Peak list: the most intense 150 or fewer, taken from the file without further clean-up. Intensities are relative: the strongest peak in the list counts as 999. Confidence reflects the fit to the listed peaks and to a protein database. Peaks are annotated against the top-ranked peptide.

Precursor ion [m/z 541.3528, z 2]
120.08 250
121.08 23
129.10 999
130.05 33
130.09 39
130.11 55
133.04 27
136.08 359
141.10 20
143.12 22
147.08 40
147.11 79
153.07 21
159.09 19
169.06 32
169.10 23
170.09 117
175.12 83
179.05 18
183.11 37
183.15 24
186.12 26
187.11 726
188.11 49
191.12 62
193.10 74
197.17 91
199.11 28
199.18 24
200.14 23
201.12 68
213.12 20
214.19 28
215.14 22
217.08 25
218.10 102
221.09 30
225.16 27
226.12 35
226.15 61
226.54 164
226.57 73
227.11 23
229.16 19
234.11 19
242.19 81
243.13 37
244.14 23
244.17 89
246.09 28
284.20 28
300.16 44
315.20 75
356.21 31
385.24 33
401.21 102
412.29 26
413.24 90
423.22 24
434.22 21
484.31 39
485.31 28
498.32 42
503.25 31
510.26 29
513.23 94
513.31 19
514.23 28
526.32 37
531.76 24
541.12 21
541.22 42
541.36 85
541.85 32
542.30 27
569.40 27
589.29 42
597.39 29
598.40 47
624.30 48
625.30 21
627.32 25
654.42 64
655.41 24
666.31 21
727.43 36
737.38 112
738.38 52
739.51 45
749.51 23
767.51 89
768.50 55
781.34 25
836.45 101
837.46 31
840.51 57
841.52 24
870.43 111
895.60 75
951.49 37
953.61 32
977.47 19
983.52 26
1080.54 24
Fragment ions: 187.11 y2 +PA | 315.20 y3 +K | 485.31 y5 +GI | 598.40 y6 +I | 727.43 y7 +E | 840.51 y8 +L | 953.61 y9 +L | 242.19 b2 +KL | 484.31 b4 +LE | 597.39 b5 +I | 654.42 b6 +G | 767.51 b7 +I | 895.60 b8 +K | 169.10 y2-H2O | 225.16 b2-NH3 | 214.19 a2 | 569.40 a5 | 284.20 internal IGI | 300.16 internal EIG | 412.29 internal IGIK | 413.24 internal LEIG | 188.11 y2+i | 841.52 y8+i
Putative IDs:
1. KLLEIGIKPA [99%]
PTMs: none
Calculated monoisotopic mass: 1080.6907 Da
Error: +0.3 ppm
Matched intensity: 26%
Bond coverage: 8 of 9
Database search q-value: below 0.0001
Source protein: Aminomethyltransferase (gcvT, H9UCE8)
Species: Fervidobacterium pennivorans
Neutral mass: 1080.691 Da
Termini: one end was not made by the enzyme
Order not fixed by the main ion series: P9-A10

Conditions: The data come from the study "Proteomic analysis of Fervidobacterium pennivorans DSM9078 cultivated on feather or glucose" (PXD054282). This one is from Fervidobacterium pennivorans DSM 9078. The protease used was trypsin. What were the spectra measured on? Orbitrap Exploris 480.